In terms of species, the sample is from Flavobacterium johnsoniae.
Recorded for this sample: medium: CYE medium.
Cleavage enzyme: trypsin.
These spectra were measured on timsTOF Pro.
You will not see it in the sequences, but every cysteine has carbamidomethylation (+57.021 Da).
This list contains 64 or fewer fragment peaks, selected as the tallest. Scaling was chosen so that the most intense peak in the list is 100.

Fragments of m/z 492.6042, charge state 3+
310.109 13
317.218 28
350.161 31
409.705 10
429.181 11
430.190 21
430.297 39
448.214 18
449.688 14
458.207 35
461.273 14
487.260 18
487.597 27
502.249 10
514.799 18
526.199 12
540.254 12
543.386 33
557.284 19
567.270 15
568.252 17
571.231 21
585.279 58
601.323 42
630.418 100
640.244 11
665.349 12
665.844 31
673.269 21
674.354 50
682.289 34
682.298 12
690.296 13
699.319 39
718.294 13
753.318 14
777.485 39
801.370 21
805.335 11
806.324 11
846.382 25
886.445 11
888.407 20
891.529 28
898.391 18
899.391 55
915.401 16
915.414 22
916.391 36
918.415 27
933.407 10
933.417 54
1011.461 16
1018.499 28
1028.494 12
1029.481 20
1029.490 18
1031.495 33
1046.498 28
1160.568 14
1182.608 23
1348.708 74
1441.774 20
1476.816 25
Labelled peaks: 317.22 y3; 350.16 b6++; 430.30 y4; 448.21 b4; 458.21 b8-H2O++; 461.27 int FSIL; 514.80 y9++; 543.39 y5; 557.28 a5; 567.27 b5-H2O; 568.25 b5-NH3; 585.28 b5; 630.42 y6; 665.35 b12++; 665.84 y12-NH3++; 674.35 y12++; 682.30 b6-NH3; 699.32 b6; 777.49 y7; 846.38 b7; 891.53 y8; 915.41 b8-H2O; 916.39 b8-NH3; 933.42 b8; 1028.49 b9-H2O; 1029.48 b9-NH3; 1046.50 b9; 1182.61 y11-H2O
Interpretation: KFGDHNFSILIGK (99%)
PTMs: none | Calculated mass: 1474.7932 Da | Mass error: -1.7 ppm | Matched intensity: 54% | Bond coverage: 9 of 12 | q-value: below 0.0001 | Taxon: Flavobacterium johnsoniae | Residues the ladder does not order: F2-D4, I11-G12